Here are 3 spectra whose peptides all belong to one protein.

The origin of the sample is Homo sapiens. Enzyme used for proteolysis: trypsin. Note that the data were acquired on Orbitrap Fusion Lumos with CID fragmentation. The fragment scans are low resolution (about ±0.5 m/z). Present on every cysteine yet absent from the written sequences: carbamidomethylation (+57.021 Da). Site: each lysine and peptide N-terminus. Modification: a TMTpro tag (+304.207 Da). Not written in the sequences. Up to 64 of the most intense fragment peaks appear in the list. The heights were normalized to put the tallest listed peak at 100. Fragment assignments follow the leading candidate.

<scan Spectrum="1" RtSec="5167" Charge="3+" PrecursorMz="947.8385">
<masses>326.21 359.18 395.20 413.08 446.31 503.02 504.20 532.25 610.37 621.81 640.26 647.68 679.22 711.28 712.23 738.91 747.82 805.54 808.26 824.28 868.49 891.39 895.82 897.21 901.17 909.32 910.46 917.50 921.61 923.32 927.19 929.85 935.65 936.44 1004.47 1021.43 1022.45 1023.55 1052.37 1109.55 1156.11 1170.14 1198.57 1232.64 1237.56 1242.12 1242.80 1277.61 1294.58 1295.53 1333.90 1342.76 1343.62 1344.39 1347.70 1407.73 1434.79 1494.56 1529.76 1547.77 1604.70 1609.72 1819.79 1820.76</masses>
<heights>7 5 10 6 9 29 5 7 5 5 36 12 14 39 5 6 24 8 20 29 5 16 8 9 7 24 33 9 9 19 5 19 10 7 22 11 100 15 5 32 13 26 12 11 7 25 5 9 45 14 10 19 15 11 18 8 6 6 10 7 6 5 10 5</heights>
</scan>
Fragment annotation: 359.18 y3; 503.02 y5; 640.26 y6; 711.28 y7; 824.28 y8; 923.32 y9; 1052.37 y10; 1109.55 y11; 1237.56 y12; 1294.58 y13; 647.68 y13++; 1407.73 y14; 1494.56 y15; 747.82 y15++; 1609.72 y16; 805.54 y16++; 1819.79 y18; 910.46 y18++; 532.25 b2; 679.22 b3; 808.26 b4; 909.32 b5; 1022.45 b6; 1232.64 b8; 1347.70 b9; 1434.79 b10; 1547.77 b11; 1604.70 b12; 895.82 b14++; 1170.14 b19++; 1198.57 b20++; 1242.12 b21++; 1333.90 b23++; 610.37 y12-H2O++; 738.91 y15-H2O++; 891.39 b5-H2O; 1004.47 b6-H2O; 1529.76 b11-H2O; 712.23 y7 13C; 1023.55 b6 13C; 1295.53 y13 13C; 1820.76 y18 13C
Candidate: NLFETLPLDSIGQGEVLAHGSPSR
Posterior probability: 0.99

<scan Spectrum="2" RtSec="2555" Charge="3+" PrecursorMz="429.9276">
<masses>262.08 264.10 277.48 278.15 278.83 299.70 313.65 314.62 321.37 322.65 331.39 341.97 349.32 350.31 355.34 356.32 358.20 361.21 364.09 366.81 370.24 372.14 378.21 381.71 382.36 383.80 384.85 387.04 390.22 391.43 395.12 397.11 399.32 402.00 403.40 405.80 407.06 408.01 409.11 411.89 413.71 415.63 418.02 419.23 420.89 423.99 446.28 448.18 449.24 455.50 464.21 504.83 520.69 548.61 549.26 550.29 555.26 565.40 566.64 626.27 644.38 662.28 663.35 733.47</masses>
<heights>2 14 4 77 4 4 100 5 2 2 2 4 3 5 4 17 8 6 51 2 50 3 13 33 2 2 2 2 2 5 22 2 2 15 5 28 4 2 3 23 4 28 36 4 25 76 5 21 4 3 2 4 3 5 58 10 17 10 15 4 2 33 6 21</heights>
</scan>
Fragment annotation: 262.08 y2; 448.18 y4; 549.26 y5; 662.28 y6; 733.47 y7; 555.26 b2; 278.15 b2++; 626.27 b3; 313.65 b3++; 370.24 b4++; 420.89 b5++; 411.89 b5-H2O++; 390.22 a1; 423.99 parent-H2O+++; 449.24 y4 13C; 550.29 y5 13C; 663.35 y6 13C
Candidate: LHALTSVSR
Posterior probability: 0.98

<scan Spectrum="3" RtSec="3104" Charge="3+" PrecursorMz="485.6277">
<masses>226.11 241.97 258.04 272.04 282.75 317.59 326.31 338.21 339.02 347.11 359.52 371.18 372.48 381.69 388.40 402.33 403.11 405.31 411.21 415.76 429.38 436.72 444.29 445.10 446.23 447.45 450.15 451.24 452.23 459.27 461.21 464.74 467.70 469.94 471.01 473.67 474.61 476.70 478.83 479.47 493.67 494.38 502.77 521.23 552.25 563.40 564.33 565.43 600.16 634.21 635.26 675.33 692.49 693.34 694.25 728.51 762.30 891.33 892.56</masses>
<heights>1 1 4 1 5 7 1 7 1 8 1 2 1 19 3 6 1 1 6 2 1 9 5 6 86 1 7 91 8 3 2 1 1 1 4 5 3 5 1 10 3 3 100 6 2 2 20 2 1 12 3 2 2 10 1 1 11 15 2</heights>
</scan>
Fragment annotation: 451.24 y1; 564.33 y2; 282.75 y2++; 693.34 y3; 347.11 y3++; 411.21 y4++; 521.23 b2; 634.21 b3; 762.30 b4; 381.69 b4++; 891.33 b5; 446.23 b5++; 502.77 b6++; 493.67 b6-H2O++; 479.47 parent-H2O+++; 452.23 y1 13C; 565.43 y2 13C; 635.26 b3 13C; 694.25 y3 13C
Candidate: SEIQELK
Posterior probability: 0.98

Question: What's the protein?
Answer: Xin actin-binding repeat-containing protein 1 (XIRP1, Q702N8).